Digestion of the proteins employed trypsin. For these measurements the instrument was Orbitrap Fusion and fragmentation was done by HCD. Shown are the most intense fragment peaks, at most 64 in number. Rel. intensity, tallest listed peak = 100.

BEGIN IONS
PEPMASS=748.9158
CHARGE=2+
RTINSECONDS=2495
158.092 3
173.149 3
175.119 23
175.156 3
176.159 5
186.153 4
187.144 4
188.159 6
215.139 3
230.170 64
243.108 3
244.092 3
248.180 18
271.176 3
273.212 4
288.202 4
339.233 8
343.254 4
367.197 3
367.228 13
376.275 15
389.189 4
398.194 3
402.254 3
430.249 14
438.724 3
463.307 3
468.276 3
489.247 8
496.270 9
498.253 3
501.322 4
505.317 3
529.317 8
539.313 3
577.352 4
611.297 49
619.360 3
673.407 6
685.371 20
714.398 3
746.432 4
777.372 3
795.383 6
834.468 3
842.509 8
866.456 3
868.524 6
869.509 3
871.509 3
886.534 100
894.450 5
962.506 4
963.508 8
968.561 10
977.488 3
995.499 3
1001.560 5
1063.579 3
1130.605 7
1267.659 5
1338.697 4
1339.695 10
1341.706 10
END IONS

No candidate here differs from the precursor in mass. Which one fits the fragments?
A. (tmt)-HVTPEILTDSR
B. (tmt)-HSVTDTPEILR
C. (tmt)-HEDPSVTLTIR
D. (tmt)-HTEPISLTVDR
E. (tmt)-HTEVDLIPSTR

C
b and y ions matched: 3 for A, 4 for B, 13 for C, 4 for D and 4 for E.

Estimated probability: 99%
Peaks accounted for: 175.119 [y1] | 288.202 [y2] | 886.534 [y8] | 1001.560 [y9] | 1130.605 [y10] | 367.228 [b1] | 496.270 [b2] | 611.297 [b3] | 795.383 [b5] | 398.194 [b5^2] | 894.450 [b6] | 995.499 [b7] | 498.253 [b7^2] | 158.092 [y1-NH3] | 271.176 [y2-NH3] | 868.524 [y8-H2O] | 869.509 [y8-NH3] | 777.372 [b5-H2O] | 389.189 [b5-H2O^2] | 438.724 [b6-H2O^2] | 977.488 [b7-H2O] | 489.247 [b7-H2O^2] | 339.233 [a1] | 468.276 [a2] | 866.456 [a6] | 187.144 [TL-CO internal] | 215.139 [TL internal] | 230.170 [tag ion]